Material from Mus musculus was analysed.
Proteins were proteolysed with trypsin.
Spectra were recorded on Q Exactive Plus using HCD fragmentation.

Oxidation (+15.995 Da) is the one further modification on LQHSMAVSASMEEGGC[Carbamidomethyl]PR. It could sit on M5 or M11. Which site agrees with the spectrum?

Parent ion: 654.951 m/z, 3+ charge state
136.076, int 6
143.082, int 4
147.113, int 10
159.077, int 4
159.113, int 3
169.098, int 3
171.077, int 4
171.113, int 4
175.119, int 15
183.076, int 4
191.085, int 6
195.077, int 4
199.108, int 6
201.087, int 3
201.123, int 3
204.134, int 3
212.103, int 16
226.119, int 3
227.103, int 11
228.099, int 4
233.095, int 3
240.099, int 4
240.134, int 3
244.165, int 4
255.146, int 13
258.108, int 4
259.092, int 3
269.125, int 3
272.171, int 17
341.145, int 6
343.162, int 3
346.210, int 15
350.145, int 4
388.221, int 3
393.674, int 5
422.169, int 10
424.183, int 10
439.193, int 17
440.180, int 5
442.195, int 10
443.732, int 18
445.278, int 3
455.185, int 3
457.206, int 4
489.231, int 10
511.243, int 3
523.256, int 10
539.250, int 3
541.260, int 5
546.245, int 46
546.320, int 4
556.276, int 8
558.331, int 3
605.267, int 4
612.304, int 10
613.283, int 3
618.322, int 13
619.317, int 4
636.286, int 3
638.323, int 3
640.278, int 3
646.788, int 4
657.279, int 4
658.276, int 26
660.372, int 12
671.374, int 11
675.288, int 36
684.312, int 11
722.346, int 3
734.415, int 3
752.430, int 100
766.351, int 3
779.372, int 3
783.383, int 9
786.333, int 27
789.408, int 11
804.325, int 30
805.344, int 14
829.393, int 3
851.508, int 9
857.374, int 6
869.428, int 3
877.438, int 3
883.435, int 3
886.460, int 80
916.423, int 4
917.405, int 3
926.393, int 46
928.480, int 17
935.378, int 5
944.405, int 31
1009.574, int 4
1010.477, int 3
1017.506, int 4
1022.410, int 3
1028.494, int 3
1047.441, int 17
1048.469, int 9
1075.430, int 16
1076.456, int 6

Localization to M5 is in line with b6 at 684.312, b7 at 783.383 and y8 at 935.378; localization to M11 is not. The modification is assigned to M5: LQHSM[Oxidation]AVSASMEEGGC[Carbamidomethyl]PR.

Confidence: high
Peak assignments: 175.119 y1; 255.146 y2-NH3; 272.171 y2; 489.231 y4; 546.245 y5; 613.283 b5; 636.286 b12-NH3^2; 640.278 y12^2; 657.279 y6-H2O; 675.288 y6; 684.312 b6; 766.351 b7-NH3; 783.383 b7; 786.333 y7-H2O; 804.325 y7; 935.378 y8; 1010.477 b10-H2O; 1022.410 y9; 1028.494 b10; 1075.430 y10-H2O